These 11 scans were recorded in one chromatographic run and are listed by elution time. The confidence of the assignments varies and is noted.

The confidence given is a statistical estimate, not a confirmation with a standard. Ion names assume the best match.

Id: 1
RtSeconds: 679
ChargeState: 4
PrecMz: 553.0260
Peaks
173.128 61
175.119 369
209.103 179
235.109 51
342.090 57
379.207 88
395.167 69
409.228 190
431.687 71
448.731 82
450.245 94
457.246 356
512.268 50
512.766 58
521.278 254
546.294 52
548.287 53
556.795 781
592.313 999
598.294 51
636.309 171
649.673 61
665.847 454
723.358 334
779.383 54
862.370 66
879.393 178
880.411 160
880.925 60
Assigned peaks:
175.119 y1
209.103 int(HA)
379.207 b3
395.167 int(HAAD)
409.228 y3
431.687 b8-NH3++
448.731 y7-NH3++
450.245 b4
457.246 y7++
512.766 y8-NH3++
521.278 b5
546.294 y4
548.287 y9-NH3++
556.795 y9++
592.313 y10++
636.309 b6
665.847 y11++
723.358 y12++
862.370 b8-NH3
879.393 b8
880.411 y15++
Interpretation: LQHAADQDFAAQPNRHPHR
Reliability: secure
Chemical formula: C94H141N35O28
Explained intensity: 92%
Source protein: ABC transporter permease (CCNA_01587, A0A0H3C8G6)
Organism: Caulobacter vibrioides

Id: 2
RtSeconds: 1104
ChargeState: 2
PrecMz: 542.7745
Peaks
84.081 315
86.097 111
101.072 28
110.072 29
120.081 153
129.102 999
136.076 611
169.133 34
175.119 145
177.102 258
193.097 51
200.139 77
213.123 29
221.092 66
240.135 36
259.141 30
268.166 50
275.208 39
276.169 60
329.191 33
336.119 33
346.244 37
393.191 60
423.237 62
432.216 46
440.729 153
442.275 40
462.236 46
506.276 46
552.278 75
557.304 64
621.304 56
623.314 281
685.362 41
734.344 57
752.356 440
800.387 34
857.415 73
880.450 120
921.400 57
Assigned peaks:
84.081 imm K-NH3
120.081 imm F
175.119 y1
177.102 a2
259.141 y2-NH3
276.169 y2
423.237 y3
432.216 y7-NH3++
440.729 y7++
462.236 b4
552.278 y4
623.314 y5
734.344 y6-H2O
752.356 y6
880.450 y7
Interpretation: GFKEAEFTR
Reliability: secure
Chemical formula: C49H73N13O15
Explained intensity: 45%
Source protein: Serine hydroxymethyltransferase (glyA, Q9A8J6)
Organism: Caulobacter vibrioides

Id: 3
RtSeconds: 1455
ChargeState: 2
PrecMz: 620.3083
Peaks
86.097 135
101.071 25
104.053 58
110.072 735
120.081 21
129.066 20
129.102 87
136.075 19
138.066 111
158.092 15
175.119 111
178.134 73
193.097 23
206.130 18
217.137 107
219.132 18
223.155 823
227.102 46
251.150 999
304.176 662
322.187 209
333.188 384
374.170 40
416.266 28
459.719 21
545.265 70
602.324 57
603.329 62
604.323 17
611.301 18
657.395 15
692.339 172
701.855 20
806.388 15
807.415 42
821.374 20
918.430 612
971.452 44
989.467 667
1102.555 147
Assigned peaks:
86.097 imm L/I
110.072 imm H
120.081 imm F
158.092 y1-NH3
175.119 y1
223.155 a2
227.102 int(PE)
251.150 b2
304.176 b3-H2O
322.187 b3
333.188 y3
374.170 int(PEF)
459.719 y8++
545.265 y5
611.301 precursor-H2O++
692.339 y6
821.374 y7
918.430 y8
971.452 y9-H2O
989.467 y9
1102.555 y10
Interpretation: HLAPEFPDTGR
Reliability: secure
Chemical formula: C55H82N16O17
Explained intensity: 88%
Source protein: Phosphomethylpyrimidine synthase (thiC, B8GX84)
Organism: Caulobacter vibrioides

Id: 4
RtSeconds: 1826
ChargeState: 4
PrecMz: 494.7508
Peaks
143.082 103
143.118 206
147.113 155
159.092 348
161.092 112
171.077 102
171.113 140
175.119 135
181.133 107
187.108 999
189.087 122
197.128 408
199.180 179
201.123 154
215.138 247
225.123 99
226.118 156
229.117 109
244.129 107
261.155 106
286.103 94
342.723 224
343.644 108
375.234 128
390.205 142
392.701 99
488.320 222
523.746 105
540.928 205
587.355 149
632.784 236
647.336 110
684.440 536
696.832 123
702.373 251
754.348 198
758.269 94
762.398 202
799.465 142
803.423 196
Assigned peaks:
147.113 y1
215.138 a2
225.123 b2-H2O
392.701 y6++
523.746 y8++
540.928 y13+++
632.784 y10++
647.336 y5
696.832 y11++
754.348 y12++
Interpretation: ELILDKSMFDHDEKQK
Reliability: secure
Chemical formula: C86H138N22O29S
Explained intensity: 21%
Source protein: Protein translocase subunit SecA (secA, B8H392)
Organism: Caulobacter vibrioides

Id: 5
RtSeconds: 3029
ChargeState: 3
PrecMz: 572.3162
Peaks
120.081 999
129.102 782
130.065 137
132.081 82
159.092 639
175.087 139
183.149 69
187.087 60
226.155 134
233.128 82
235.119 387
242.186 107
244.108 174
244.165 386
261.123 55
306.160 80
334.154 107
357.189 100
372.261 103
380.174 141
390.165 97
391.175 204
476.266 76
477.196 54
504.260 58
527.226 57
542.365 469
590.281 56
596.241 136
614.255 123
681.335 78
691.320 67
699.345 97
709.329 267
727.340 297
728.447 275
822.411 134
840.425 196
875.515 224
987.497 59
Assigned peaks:
120.081 imm F
129.102 y1-H2O
159.092 imm W
226.155 y2-H2O
233.128 int(PY-CO)
235.119 b2
242.186 int(LK)
244.108 int(WG)
244.165 y2
261.123 int(PY)
306.160 int(FW-CO)
334.154 int(FW)
357.189 int(WGL)
372.261 y3
380.174 b3-H2O
390.165 int(PYE)
391.175 int(FWG)
477.196 int(PYES)
504.260 int(IFWG)
527.226 b4
542.365 y5
590.281 int(PYESL)
596.241 b5-H2O
614.255 b5
699.345 a6
709.329 b6-H2O
727.340 b6
728.447 y6
822.411 b7-H2O
840.425 b7
875.515 y7
987.497 b8
Interpretation: HPYESLIFWGLKPK
Reliability: secure
Chemical formula: C85H123N19O19
Explained intensity: 91%
Source protein: Methyltransferase (CCNA_02340, A0A0H3CA74)
Organism: Caulobacter vibrioides

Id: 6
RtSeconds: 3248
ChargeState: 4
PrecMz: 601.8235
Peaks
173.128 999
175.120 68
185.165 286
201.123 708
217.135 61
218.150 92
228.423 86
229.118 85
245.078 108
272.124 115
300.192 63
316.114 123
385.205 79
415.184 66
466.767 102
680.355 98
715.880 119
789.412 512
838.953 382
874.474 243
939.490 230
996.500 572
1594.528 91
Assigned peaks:
173.128 a2
175.120 y1
201.123 b2
229.118 int(ID)
245.078 int(DE)
300.192 b3
316.114 int(DEA)
415.184 int(DEAV)
680.355 y11++
715.880 y12++
789.412 y13++
838.953 y14++
874.474 y15++
996.500 y17++
Interpretation: SLVIDEAVFASERDVVKEELR
Reliability: probable
Chemical formula: C105H174N28O36
Explained intensity: 78%
Source protein: Peptidase, M16 family (CCNA_03699, A0A0H3CC94)
Organism: Caulobacter vibrioides

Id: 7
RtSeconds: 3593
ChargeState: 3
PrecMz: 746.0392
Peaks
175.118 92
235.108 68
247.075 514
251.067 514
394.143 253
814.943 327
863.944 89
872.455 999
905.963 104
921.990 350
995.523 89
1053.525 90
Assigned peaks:
175.118 y1
247.075 b2
394.143 b3
814.943 y14++
863.944 y15-NH3++
872.455 y15++
921.990 y16++
995.523 y17++
Interpretation: MDFVDGTTETVRIPAEIWR
Reliability: probable
Chemical formula: C99H154N26O31S
Explained intensity: 78%
Source protein: Membrane alanine aminopeptidase (CCNA_01202, A0A0H3C5Y0)
Organism: Caulobacter vibrioides

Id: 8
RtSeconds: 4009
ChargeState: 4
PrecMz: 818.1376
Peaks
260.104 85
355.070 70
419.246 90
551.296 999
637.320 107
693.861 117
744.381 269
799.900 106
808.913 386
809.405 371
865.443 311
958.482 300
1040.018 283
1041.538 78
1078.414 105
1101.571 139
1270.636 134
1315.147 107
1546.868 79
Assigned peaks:
260.104 b2
419.246 y3
551.296 y9++
637.320 y11++
693.861 y12++
744.381 y13++
799.900 y14-H2O++
808.913 y14++
865.443 y15++
958.482 y16++
1040.018 y17++
1078.414 b10
1101.571 y9
Interpretation: MQDGPDSPSYLYWLETIGDPAKDRDMLR
Reliability: probable
Chemical formula: C143H217N37O47S2
Explained intensity: 80%
Source protein: Acylamino-acid-releasing enzyme (CCNA_03839, A0A0H3CEH6)
Organism: Caulobacter vibrioides

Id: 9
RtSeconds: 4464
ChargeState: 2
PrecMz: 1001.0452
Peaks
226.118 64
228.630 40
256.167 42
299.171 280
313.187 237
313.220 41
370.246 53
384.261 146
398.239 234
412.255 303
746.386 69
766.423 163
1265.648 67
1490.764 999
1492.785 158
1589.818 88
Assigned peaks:
226.118 int(PQ)
256.167 b3
313.187 b4
384.261 a5
412.255 b5
766.423 y6
1265.648 y11
1490.764 y13
1589.818 y14
Interpretation: AAIGVVPQELAADVFFTPR
Reliability: probable
Chemical formula: C93H145N23O26
Explained intensity: 71%
Source protein: ABC transporter ATP-binding protein (CCNA_00188, A0A0H3C4N4)
Organism: Caulobacter vibrioides

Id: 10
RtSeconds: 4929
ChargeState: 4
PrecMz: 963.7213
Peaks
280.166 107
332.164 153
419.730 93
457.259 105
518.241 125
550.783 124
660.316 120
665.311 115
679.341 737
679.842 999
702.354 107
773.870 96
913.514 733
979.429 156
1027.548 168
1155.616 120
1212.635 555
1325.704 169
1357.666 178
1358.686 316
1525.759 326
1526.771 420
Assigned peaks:
332.164 b3
457.259 y8++
518.241 b4
665.311 b5
913.514 y8
979.429 b9
1027.548 y9
1155.616 y10
1212.635 y11
1325.704 y12
Interpretation: M[+15.9949]IAWFGGAEPVTAEGAM[+15.9949]ALASAYQAIGQNPQATDLIR
Reliability: probable
Chemical formula: C169H263N45O54S2
Explained intensity: 40%
Source protein: Soluble lytic murein transglycosylase SdpA (sdpA, A0A0H3C7P1)
Organism: Caulobacter vibrioides

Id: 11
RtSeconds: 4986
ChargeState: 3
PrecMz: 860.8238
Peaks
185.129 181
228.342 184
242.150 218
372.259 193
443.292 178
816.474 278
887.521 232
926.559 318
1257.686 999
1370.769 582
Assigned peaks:
372.259 y3
443.292 y4
926.559 y9
1257.686 y12
1370.769 y13
Interpretation: TALQNAASVAGLLITTEAAIVEAPKK
Reliability: uncertain

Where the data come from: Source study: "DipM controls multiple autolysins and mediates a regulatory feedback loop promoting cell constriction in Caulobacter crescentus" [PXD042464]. Species of origin: Caulobacter vibrioides. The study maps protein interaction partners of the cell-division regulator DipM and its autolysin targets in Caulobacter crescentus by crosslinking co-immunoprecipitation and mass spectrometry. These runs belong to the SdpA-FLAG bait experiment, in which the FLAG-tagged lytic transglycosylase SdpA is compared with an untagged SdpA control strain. The sample: strain: NA1000 derivative; material: cells; extract: anti-FLAG co-immunoprecipitation after formaldehyde crosslinking. For digestion, trypsin was used. Fragmentation: HCD; instrument: Q Exactive Plus.